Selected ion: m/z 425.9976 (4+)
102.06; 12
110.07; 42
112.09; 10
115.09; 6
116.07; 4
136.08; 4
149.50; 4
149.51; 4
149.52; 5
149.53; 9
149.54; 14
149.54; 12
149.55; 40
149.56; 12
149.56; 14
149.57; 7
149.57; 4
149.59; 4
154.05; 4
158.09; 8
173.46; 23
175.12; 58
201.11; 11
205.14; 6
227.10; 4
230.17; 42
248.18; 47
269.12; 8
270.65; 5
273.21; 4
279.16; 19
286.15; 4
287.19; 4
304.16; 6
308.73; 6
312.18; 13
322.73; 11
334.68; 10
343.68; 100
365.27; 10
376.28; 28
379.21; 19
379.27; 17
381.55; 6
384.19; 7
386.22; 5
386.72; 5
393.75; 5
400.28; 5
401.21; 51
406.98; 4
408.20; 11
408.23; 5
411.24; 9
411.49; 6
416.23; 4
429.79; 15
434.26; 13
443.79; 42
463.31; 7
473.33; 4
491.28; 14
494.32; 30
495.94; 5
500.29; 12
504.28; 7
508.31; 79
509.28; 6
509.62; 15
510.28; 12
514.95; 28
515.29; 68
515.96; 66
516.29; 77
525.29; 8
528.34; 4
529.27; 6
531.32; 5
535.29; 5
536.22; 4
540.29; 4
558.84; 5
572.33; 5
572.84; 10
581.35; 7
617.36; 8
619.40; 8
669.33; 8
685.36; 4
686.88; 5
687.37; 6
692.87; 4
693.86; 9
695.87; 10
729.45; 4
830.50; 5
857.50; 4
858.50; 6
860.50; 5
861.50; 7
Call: (+229.16)-GK(+229.16)LEEQ(+0.98)RPER
Confidence: 0.99
Modified residues: a TMT 6/10/11-plex tag on the N-terminus, a TMT 6/10/11-plex tag on K2 and deamidation on Q6
Chemical formula: C67[13C]8H127N19[15N]2O23
Calculated mass: 1699.9623 Da
Intensity explained: 39%
Bond coverage: 9 of 9
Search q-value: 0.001
Protein match: Translationally-controlled tumor protein (TPT1, P13693)
Residues: 101-110
Organism: Homo sapiens
Neutral mass: 1699.961 Da
Order not shown by the fragments: none
What each peak is: E immonium 102.06, R-NH3 immonium 112.09, y1-NH3+ 158.09, y1+ 175.12, y3++ 201.11, tag ion 230.17, y4-NH3++ 270.65, y4++ 279.16, y2-H2O+ 286.15, b1+ 287.19, y2+ 304.16, b2++ 322.73, y5-H2O++ 334.68, y5++ 343.68, b3++ 379.27, y3-NH3+ 384.19, y3+ 401.21, y6++ 408.20, b7+++ 434.26, b4++ 443.79, b5++ 508.31, b9+++ 509.62, y8++ 529.27, y4-NH3+ 540.29, b6++ 572.84, y5-NH3+ 669.33

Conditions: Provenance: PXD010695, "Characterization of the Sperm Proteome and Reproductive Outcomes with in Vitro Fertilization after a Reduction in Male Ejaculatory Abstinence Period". The specimen is from Homo sapiens. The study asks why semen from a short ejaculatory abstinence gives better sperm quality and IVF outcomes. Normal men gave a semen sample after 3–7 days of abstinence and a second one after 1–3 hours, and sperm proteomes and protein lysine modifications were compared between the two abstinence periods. Recorded for this sample: material: sperm from semen; clinical group: normal. Peptides were produced with trypsin as the protease. The measurements used Orbitrap Fusion as the mass spectrometer and HCD for fragmentation.